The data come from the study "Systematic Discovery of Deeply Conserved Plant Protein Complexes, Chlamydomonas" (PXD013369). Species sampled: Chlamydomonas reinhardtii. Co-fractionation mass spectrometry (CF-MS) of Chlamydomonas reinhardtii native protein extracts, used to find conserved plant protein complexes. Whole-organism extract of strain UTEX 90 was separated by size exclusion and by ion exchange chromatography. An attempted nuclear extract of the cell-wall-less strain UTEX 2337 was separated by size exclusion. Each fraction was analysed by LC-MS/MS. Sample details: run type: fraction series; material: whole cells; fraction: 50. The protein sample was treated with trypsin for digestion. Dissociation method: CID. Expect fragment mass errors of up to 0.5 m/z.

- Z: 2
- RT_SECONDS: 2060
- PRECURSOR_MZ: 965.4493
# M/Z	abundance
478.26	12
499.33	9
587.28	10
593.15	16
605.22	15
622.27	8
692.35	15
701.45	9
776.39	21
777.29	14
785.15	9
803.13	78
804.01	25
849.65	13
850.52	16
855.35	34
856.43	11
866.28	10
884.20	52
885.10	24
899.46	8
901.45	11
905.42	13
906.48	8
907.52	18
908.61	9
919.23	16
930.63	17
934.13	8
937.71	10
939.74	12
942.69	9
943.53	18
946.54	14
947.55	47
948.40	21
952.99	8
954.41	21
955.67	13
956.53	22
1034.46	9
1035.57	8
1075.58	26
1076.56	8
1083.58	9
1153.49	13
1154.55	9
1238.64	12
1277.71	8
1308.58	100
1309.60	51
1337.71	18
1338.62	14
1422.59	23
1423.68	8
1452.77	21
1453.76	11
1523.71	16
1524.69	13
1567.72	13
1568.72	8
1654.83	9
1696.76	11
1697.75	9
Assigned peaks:
| m/z | ion |
|---|---|
| 478.26 | y4 |
| 593.15 | y5 +D |
| 692.35 | y6 +V |
| 855.35 | y7 +Y |
| 954.41 | y8 +V |
| 1083.58 | y9 +E |
| 1308.58 | y11 +PQ |
| 1422.59 | y12 +N |
| 1523.71 | y13 +T |
| 1654.83 | y14 +M |
| 901.45 | y15++ +F |
| 622.27 | b5 |
| 1075.58 | b9 |
| 1238.64 | b10 +Y |
| 1337.71 | b11 +V |
| 1452.77 | b12 +D |
| 1567.72 | b13 +D |
| 1696.76 | b14 +E |
| 605.22 | b5-NH3 |
| 956.53 | prec-H2O++ |
| 856.43 | y7 isotope |
| 1076.56 | b9 isotope |
| 1309.60 | y11 isotope |
| 1338.62 | b11 isotope |
| 1423.68 | y12 isotope |
| 1453.76 | b12 isotope |
| 1524.69 | y13 isotope |
| 1568.72 | b13 isotope |
| 1697.75 | b14 isotope |
Peptide matches:
* KFMTNPQEVYVDDESK - near certain
PTMs: none
Chemical formula: C84H128N20O30S
Monoisotopic mass: 1928.8826 Da
Precursor mass error: +0.8 ppm
Explained intensity: 48%
Bonds covered: 13 of 15
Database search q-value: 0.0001
Source protein: RNA helicase (CHLRE_17g719000v5, A8JIJ1)
Residues: 236-251
Protein's organism: Chlamydomonas reinhardtii